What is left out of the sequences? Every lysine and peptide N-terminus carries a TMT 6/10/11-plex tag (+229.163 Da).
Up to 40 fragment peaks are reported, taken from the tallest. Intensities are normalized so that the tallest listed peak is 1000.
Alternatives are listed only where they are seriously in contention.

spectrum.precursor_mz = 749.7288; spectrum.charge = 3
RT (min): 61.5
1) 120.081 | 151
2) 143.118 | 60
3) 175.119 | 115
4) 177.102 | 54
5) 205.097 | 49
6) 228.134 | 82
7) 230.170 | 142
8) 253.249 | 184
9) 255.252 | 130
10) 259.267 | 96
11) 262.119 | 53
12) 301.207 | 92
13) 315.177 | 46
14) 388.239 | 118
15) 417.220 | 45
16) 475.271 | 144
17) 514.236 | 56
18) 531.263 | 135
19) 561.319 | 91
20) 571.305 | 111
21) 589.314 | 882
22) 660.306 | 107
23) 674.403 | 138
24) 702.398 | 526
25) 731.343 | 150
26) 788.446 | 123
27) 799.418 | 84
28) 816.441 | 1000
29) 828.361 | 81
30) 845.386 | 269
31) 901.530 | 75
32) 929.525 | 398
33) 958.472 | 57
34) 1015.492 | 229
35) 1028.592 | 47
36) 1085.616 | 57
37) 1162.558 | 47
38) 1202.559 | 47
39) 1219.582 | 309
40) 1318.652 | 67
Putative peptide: ASSNLNLVGFGINAENNQR (confidence 0.99)
Modified residues: only the fixed ones
Formula: C92[13C]4H156N29[15N]O32
Precursor mass error: +1.7 ppm
Bonds covered: 17 of 18
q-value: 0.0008
Protein: Cupin type-1 domain-containing protein (KIW84_065582, A0A9D5ACP5)
Position in protein: 488-506
Species: Pisum sativum
Observed mass: 2246.165 Da
Stretches of unproven order: N17-Q18
Explained peaks: 816.441 [b6] | 589.314 [b4] | 702.398 [b5] | 929.525 [b7] | 1219.582 [y11] | 845.386 [y7] | 1015.492 [y9] | 120.081 [immonium F] | 731.343 [y6] | 475.271 [b3] | 230.170 [tag ion] | 674.403 [a5] | 531.263 [y4] | 788.446 [a6] | 388.239 [b2] | 175.119 [y1] | 571.305 [b4-18] | 660.306 [y5] | 301.207 [b1] | 561.319 [a4] | 799.418 [b6-17] | 228.134 [NL internal] | 828.361 [y7-17] | 901.530 [a7] | 1318.652 [y12] | 958.472 [y8] | 1085.616 [b9] | 514.236 [y4-17] | 177.102 [GF-28 internal] | 262.119 [GFG internal] | 205.097 [GF internal] | 1162.558 [y10] | 1028.592 [b8] | 1202.559 [y11-17] | 417.220 [y3]

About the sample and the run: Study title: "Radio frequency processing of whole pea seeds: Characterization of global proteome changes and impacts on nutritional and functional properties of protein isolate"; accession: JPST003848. Organism of origin: Lathyrus oleraceus subsp. oleraceus. Experimental condition: material: seed protein isolate. Digestion protease: trypsin. The spectra were recorded on Q Exactive.